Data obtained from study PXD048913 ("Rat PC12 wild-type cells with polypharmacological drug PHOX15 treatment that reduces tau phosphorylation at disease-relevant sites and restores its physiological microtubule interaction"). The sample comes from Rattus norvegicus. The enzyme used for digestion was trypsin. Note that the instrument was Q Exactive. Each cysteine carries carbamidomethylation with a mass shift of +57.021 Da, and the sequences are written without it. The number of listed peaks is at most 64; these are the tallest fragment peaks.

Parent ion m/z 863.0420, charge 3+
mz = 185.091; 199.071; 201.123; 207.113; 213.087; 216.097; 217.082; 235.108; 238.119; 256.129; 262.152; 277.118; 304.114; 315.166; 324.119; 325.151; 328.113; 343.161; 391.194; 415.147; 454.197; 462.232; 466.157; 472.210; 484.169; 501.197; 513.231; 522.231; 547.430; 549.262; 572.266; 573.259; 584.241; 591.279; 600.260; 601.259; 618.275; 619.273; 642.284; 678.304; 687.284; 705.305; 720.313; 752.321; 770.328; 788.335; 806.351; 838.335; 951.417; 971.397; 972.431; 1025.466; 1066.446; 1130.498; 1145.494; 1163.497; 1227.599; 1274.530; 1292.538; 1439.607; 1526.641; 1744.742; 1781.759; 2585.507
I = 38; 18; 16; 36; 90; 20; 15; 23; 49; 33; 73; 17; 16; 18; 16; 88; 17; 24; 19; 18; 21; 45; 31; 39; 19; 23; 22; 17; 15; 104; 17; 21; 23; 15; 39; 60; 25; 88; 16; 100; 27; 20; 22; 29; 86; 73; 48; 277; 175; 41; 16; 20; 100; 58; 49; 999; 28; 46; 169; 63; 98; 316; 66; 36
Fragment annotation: 1163.497 [y10]; 838.335 [y7]; 951.417 [y8]; 1292.538 [y11]; 549.262 [y5]; 678.304 [y6]; 1066.446 [y9]; 1526.641 [y13]; 213.087 [internal-PD]; 619.273 [internal-PSASFE]; 262.152 [y2]; 788.335 [b8-H2O]; 1781.759 [y16]; 1439.607 [y12]; 1130.498 [b12-H2O]; 1145.494 [y10-H2O]; 238.119 [internal-PSA-H2O]; 806.351 [b8]; 1274.530 [y11-H2O]; 462.232 [y4]; 600.260 [b6-H2O]; 185.091 [internal-PS]; 207.113 [internal-SF-CO]; 256.129 [internal-PSA]; 618.275 [b6]; 343.161 [internal-PSAS]; 235.108 [internal-SF]; 501.197 [b5-H2O]; 720.313 [y12²⁺]; 705.305 [b7]; 216.097 [b2]; 391.194 [y3]; 199.071 [b2-NH3]; 415.147 [b4-NH3]; 328.113 [b3-NH3]; 277.118 [internal-FE]; 304.114 [internal-SES]; 972.431 [b10-H2O]; 217.082 [internal-SE]
Proposed peptide: QSESSVSTPSASFEPDICESAESR
Reliability: very strong
Precursor mass error: +0.5 ppm
Bond coverage: 16 of 23
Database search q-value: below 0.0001
Protein's organism: Rattus norvegicus
Precursor neutral mass: 2586.104 Da
Order not shown by the fragments: Q1-S2, E3-V6, P9-A11, S23-R24